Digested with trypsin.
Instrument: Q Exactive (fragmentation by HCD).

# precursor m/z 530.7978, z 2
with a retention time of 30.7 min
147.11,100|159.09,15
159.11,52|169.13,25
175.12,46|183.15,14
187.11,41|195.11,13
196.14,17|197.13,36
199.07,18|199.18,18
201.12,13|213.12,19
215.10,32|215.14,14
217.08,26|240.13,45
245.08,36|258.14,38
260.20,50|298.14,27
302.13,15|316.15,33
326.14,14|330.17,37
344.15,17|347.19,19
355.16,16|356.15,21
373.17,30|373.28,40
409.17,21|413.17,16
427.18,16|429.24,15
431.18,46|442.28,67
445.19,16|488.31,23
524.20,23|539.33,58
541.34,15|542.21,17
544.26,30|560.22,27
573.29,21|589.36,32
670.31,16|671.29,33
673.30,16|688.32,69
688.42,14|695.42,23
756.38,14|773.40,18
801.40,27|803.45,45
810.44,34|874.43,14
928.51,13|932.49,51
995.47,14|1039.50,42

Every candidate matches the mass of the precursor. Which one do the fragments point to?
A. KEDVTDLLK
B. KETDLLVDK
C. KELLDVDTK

It is A, KEDVTDLLK.

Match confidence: confident, 99%
Assigned peaks:
| m/z | ion |
|---|---|
| 147.11 | y1 |
| 260.20 | y2 |
| 373.28 | y3 |
| 488.31 | y4 |
| 589.36 | y5 |
| 688.42 | y6 |
| 803.45 | y7 |
| 932.49 | y8 |
| 258.14 | b2 |
| 373.17 | b3 |
| 573.29 | b5 |
| 688.32 | b6 |
| 801.40 | b7 |
| 240.13 | b2-H2O |
| 355.16 | b3-H2O |
| 356.15 | b3-NH3 |
| 670.31 | b6-H2O |
| 671.29 | b6-NH3 |
| 773.40 | a7 |
| 298.14 | internal-DVT-H2O |
| 316.15 | internal-DVT |
| 326.14 | internal-EDV-H2O |
| 330.17 | internal-TDL |
| 344.15 | internal-EDV |
| 429.24 | internal-VTDL |
| 431.18 | internal-DVTD |
| 445.19 | internal-EDVT |